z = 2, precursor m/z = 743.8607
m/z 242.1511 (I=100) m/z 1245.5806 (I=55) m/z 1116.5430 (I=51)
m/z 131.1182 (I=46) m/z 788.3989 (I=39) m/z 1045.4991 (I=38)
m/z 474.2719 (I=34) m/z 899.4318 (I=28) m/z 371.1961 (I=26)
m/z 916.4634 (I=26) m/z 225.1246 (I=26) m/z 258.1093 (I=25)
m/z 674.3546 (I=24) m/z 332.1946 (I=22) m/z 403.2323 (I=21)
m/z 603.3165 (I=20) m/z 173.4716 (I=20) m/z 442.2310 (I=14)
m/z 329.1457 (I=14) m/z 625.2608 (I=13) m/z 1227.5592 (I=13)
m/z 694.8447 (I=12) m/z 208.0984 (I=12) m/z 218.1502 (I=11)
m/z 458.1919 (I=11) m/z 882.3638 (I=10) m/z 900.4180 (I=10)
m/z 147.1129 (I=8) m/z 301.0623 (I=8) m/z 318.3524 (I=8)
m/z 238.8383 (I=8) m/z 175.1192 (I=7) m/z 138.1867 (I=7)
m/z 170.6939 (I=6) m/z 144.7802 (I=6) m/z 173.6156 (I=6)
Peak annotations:
147.1129 → y1 +K
218.1502 → y2 +A
332.1946 → y3 +N
403.2323 → y4 +A
474.2719 → y5 +A
603.3165 → y6 +E
674.3546 → y7 +A
788.3989 → y8 +N
916.4634 → y9 +Q
1045.4991 → y10 +E
1116.5430 → y11 +A
1245.5806 → y12 +E
242.1511 → b2 +LQ
371.1961 → b3 +E
442.2310 → b4 +A
899.4318 → y9-NH3
1227.5592 → y12-H2O
225.1246 → b2-NH3
258.1093 → QE internal
329.1457 → QEA internal
458.1919 → QEAE internal
Possible sequences:
1) LQEAEQNAEAANAK: 99%
Mods: none
Elemental formula: C60H99N19O25
Theoretical neutral mass: 1485.7059 Da
Mass error: +0.6 ppm
Species: Mytilus edulis
Order taken from the database: L1-Q2

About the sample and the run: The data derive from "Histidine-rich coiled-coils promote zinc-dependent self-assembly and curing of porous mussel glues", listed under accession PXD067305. The sample under study is from Mytilus edulis. The peptides come from proteins digested with trypsin. Instrument of acquisition: Orbitrap Fusion.